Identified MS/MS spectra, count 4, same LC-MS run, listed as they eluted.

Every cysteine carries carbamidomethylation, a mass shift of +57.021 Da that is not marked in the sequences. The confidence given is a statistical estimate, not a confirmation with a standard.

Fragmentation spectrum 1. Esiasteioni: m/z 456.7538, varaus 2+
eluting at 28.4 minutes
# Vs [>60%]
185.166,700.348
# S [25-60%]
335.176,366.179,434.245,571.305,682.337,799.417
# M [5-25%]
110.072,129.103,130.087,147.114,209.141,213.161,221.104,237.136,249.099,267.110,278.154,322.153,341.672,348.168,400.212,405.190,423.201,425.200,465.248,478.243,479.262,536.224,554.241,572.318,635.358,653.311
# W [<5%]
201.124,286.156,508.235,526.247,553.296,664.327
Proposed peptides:
  LVEHVGMK, secure, 99%
Explained intensity: 86%; Neutral mass: 911.493 Da
Assigned peaks: {"185.166": "a2", "700.348": "y6", "434.245": "y4", "682.337": "y6-H2O", "571.305": "y5", "335.176": "y3", "799.417": "y7", "366.179": "internal VEH", "249.099": "internal EH-H2O", "267.110": "internal EH", "213.161": "b2", "147.114": "y1", "129.103": "y1-H2O", "130.087": "y1-NH3", "348.168": "internal VEH-H2O", "237.136": "internal HV", "110.072": "immonium H", "423.201": "internal EHVG", "400.212": "y7++", "341.672": "y6-H2O++", "278.154": "y2", "465.248": "internal VEHV", "209.141": "internal HV-CO", "425.200": "internal HVGM", "635.358": "b6", "479.262": "b4", "286.156": "y5++"}

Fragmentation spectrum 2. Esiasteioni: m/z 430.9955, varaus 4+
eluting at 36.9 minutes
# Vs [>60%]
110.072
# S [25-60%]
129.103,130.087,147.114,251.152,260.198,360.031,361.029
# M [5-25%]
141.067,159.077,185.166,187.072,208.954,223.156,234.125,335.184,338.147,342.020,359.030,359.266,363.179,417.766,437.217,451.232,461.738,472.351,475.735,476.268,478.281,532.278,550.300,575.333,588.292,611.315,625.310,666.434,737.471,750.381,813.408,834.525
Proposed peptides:
  GELHIAEHPAGHLVLK, secure, 99%
Explained intensity: 64%; Neutral mass: 1719.953 Da
Assigned peaks: {"110.072": "immonium H", "251.152": "internal LH", "129.103": "y1-H2O", "147.114": "y1", "260.198": "y2", "130.087": "y1-NH3", "417.766": "y8++", "223.156": "internal LH-CO", "834.525": "y8", "575.333": "internal PAGHLV", "159.077": "a2", "187.072": "b2", "451.232": "internal HIAE", "737.471": "y7", "666.434": "y6", "363.179": "internal HPAG", "359.266": "y3", "437.217": "b4", "625.310": "b12++", "550.300": "b5", "750.381": "b7", "472.351": "y4", "338.147": "internal AEH"}

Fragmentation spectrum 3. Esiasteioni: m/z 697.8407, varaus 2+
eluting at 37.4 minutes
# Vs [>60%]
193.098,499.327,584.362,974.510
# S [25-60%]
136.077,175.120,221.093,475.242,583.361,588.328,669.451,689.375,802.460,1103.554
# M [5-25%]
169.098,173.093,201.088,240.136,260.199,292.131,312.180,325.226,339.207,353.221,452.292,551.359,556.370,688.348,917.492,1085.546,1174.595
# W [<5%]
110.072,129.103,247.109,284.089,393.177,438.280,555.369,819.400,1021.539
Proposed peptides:
  GYAEGDLTLYHR, secure, 99%
Explained intensity: 60%; Neutral mass: 1393.667 Da
Assigned peaks: {"193.098": "a2", "974.510": "y8", "221.093": "b2", "689.375": "y5", "802.460": "y6", "136.077": "immonium Y", "175.120": "y1", "475.242": "y3", "588.328": "y4", "1103.554": "y9", "1174.595": "y10", "292.131": "b3", "201.088": "internal AE", "312.180": "y2", "917.492": "y7", "1085.546": "y9-H2O", "173.093": "internal AE-CO", "110.072": "immonium H"}

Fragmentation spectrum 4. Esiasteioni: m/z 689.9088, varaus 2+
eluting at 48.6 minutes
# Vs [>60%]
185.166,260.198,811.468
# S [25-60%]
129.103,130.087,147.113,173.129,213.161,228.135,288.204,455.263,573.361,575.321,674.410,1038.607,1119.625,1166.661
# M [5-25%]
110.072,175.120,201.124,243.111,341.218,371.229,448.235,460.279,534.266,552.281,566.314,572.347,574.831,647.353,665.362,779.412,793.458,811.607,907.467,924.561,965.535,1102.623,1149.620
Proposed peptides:
  LVQNIHTLAELK, secure, 99%
Explained intensity: 77%; Neutral mass: 1377.803 Da
Assigned peaks: {"811.468": "y7", "260.198": "y2", "185.166": "a2", "674.410": "y6", "147.113": "y1", "575.321": "y10-NH3++", "129.103": "y1-H2O", "228.135": "internal VQ", "213.161": "b2", "573.361": "y5", "130.087": "y1-NH3", "1119.625": "b10", "455.263": "b4", "1166.661": "y10", "1038.607": "y9", "243.111": "internal QN", "110.072": "immonium H", "924.561": "y8", "574.831": "y10-H2O++", "460.279": "y4", "341.218": "b3", "1149.620": "y10-NH3", "793.458": "y7-H2O", "371.229": "y3-H2O"}

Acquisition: The biological material was derived from Homo sapiens. Fragmentation was carried out by HCD.